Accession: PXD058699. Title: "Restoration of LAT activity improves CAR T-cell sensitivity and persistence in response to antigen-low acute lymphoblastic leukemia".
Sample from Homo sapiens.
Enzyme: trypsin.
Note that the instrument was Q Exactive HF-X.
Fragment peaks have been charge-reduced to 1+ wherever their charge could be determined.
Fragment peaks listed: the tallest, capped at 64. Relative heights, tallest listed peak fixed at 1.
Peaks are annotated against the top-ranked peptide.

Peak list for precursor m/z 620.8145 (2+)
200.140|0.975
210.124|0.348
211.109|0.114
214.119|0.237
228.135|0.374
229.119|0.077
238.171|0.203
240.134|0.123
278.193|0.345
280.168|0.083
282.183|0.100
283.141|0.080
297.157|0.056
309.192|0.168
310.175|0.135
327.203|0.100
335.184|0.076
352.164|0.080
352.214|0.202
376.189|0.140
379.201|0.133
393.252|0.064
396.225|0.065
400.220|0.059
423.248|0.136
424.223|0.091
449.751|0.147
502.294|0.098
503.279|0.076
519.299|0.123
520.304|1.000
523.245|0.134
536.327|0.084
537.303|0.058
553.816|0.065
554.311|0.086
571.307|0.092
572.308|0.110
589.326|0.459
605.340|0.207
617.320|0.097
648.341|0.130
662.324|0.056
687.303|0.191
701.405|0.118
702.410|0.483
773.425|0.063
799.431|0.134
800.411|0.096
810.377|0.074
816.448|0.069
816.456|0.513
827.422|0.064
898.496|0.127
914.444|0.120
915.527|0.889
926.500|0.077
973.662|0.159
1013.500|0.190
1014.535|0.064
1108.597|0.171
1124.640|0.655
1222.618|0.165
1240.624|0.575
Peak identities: a(2) = 200.140, b(2)-H2O = 210.124, b(2)-NH3 = 211.109, int. VN = 214.119, b(2) = 228.135, y(2) = 238.171, int. PAN = 283.141, b(3)-H2O = 309.192, b(3)-NH3 = 310.175, b(3) = 327.203, y(3)-NH3 = 335.184, y(3) = 352.214, y(4) = 423.248, b(4)-NH3 = 424.223, y(5)-H2O = 502.294, y(5)-NH3 = 503.279, y(5) = 520.304, b(5)-NH3 = 537.303, y(6)-H3PO4 = 589.326, y(6) = 687.303, y(7)-H3PO4 = 702.410, y(8)-H3PO4 = 816.448, y(9)-H3PO4 = 915.527, y(9) = 1013.500, parent = 1240.624
Sequence: QVVNLS[+79.9663]PANSK[+4.0251] (confidence 0.99)
Intensity explained: 58% | Bond coverage: 7 of 10 | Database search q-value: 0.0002 | Neutral mass: 1239.614 Da